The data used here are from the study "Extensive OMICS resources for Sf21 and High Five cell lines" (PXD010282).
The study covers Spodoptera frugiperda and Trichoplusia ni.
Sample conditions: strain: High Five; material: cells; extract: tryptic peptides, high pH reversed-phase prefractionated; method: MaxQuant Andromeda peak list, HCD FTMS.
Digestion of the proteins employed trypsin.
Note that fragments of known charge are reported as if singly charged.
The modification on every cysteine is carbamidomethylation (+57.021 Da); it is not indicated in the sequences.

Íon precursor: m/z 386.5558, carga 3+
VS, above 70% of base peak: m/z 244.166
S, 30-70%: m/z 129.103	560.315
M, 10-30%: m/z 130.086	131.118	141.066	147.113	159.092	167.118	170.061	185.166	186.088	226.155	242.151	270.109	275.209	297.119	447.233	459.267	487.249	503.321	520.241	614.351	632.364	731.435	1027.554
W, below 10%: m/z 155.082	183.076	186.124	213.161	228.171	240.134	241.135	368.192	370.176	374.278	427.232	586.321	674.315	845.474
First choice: IQANVEEVKK (near certain)
Modifications: none
Calculated monoisotopic mass: 1156.6452 Da
Error: +0.3 ppm
Precursor neutral mass: 1156.646 Da
Order not fixed by the main ion series: I1-Q2
Ions assigned: 129.103 y1-18, 130.086 y1-17, 147.113 y1, 242.151 b2, 275.209 y2, 374.278 y3, 427.232 b4, 503.321 y4, 614.351 y5-18, 632.364 y5, 731.435 y6, 845.474 y7, 1027.554 y9-17